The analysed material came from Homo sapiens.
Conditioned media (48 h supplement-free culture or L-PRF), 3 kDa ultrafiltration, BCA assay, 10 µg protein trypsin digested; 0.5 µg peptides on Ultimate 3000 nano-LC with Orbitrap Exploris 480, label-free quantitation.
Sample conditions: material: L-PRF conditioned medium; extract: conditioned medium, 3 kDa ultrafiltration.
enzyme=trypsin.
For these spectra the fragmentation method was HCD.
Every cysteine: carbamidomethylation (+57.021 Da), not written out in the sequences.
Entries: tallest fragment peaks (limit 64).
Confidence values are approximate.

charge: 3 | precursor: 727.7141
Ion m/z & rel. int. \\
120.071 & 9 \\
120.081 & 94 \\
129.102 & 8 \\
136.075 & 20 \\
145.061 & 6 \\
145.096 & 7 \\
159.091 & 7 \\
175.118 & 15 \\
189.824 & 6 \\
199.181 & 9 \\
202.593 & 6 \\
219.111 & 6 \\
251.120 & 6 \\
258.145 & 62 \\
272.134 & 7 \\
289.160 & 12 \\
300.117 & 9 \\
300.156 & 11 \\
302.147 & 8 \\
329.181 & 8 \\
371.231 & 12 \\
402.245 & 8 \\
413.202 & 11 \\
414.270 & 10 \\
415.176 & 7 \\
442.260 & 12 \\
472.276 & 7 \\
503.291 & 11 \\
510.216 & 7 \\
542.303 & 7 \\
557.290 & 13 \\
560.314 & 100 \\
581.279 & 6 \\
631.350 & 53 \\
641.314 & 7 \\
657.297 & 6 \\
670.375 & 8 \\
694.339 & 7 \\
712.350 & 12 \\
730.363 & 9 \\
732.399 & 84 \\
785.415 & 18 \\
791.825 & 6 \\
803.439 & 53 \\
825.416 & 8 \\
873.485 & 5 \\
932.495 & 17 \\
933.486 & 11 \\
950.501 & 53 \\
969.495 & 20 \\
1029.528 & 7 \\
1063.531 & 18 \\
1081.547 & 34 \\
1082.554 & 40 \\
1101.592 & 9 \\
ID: SGIIADLDTTIMFATAGTLNR - very high
Chemical formula: C94H157N25O32S | Precursor mass error: +2.6 ppm | Matched intensity: 77% | Bond coverage: 16 of 20 | From protein: Talin-1 (TLN1, Q9Y490) | Residues: 1986-2006 | Taxon: Homo sapiens | Neutral mass: 2180.120 Da
Peak labels: 120.081: F immonium, 145.061: b2, 175.118: y1, 219.111: internal FA, 258.145: b3, 272.134: y2-NH3, 289.160: y2, 300.156: internal IAD, 329.181: internal TLN, 371.231: b4, 402.245: y3, 414.270: a5, 442.260: b5, 503.291: y4, 542.303: y5-H2O, 557.290: b6, 560.314: y5, 631.350: y6, 670.375: b7, 732.399: y7, 803.439: y8, 932.495: y9-H2O, 933.486: y9-NH3, 950.501: y9, 969.495: b10-H2O, 1063.531: y10-H2O, 1081.547: y10, 1082.554: y10 isotope